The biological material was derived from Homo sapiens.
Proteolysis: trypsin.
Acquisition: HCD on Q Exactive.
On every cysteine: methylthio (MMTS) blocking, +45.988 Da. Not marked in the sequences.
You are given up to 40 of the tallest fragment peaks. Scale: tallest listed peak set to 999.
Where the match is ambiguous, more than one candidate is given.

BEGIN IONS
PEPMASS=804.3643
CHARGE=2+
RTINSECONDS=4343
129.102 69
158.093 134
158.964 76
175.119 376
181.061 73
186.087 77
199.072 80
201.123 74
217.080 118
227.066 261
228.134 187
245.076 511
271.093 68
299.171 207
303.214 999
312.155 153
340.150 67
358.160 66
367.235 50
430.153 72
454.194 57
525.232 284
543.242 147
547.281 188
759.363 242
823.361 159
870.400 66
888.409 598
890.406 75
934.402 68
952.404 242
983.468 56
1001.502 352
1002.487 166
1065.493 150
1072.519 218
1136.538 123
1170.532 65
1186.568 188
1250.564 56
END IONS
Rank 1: EDINAIEM[Oxidation]EEDKR
Chance of being right: 0.99
Other possibilities: none found
Modified residues: oxidation on M8
Precursor mass error: -0.3 ppm
Explained intensity: 79%
Source protein: RNA-binding protein 25 (RBM25, P49756)
Taxon: Homo sapiens
Measured neutral mass: 1606.714 Da
Residues whose order the peaks leave open: E1-D2, M8-E9, E10-D11
Fragment assignments:
| m/z | ion |
|---|---|
| 158.093 | y1-NH3 |
| 175.119 | y1 |
| 186.087 | internal NA |
| 217.080 | a2 |
| 227.066 | b2-H2O |
| 228.134 | internal IN |
| 245.076 | b2 |
| 299.171 | internal INA |
| 303.214 | y2 |
| 340.150 | b3-H2O |
| 358.160 | b3 |
| 454.194 | b4-H2O |
| 525.232 | b5-H2O |
| 543.242 | b5 |
| 547.281 | y4 |
| 759.363 | y6-CH4SO |
| 823.361 | y6 |
| 888.409 | y7-CH4SO |
| 934.402 | y7-H2O |
| 952.404 | y7 |
| 1065.493 | y8 |
| 1072.519 | y9-CH4SO |
| 1136.538 | y9 |
| 1186.568 | y10-CH4SO |
| 1250.564 | y10 |